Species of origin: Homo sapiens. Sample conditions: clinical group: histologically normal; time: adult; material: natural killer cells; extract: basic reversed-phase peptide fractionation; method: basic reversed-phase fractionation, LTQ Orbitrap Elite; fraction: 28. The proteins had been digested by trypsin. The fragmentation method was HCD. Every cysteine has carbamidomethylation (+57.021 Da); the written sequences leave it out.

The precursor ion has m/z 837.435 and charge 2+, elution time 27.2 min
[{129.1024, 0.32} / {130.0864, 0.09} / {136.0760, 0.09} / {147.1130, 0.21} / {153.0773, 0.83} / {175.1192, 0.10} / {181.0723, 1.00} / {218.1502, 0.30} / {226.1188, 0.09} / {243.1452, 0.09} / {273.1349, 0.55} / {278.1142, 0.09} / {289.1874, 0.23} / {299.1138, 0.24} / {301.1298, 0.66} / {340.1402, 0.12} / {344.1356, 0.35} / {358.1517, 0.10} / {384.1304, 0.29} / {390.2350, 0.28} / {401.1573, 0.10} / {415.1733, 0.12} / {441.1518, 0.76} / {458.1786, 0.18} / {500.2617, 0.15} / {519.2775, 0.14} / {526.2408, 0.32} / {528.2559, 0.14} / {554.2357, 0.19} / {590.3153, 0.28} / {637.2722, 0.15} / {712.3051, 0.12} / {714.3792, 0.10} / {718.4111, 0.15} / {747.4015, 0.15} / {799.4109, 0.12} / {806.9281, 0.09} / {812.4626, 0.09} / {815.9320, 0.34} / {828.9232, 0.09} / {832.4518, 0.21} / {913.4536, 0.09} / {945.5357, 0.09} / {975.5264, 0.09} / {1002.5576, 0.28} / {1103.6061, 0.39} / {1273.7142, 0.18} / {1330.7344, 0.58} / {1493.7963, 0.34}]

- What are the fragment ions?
  147.1130 -> y(1) | 218.1502 -> y(2) | 289.1874 -> y(3) | 390.2350 -> y(4) | 519.2775 -> y(5) | 590.3153 -> y(6) | 718.4111 -> y(7) | 832.4518 -> y(8) | 945.5357 -> y(9) | 1002.5576 -> y(10) | 1103.6061 -> y(11) | 1273.7142 -> y(13) | 1330.7344 -> y(14) | 1493.7963 -> y(15) | 747.4015 -> y(15)^2 | 181.0723 -> b(1) | 344.1356 -> b(2) | 401.1573 -> b(3) | 458.1786 -> b(4) | 129.1024 -> y(1)-18 | 130.0864 -> y(1)-17 | 153.0773 -> a(1) | 828.9232 -> precursor-17^2 | 243.1452 -> internal NK | 278.1142 -> internal YGG | 136.0760 -> imm. Y

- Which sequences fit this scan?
  [Carbamyl]-HYGGLTGLNKAETAAK, probability 99%

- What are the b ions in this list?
  b1, b2, b3 and b4.

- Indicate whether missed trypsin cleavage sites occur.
  The sequence shows 1: after K10.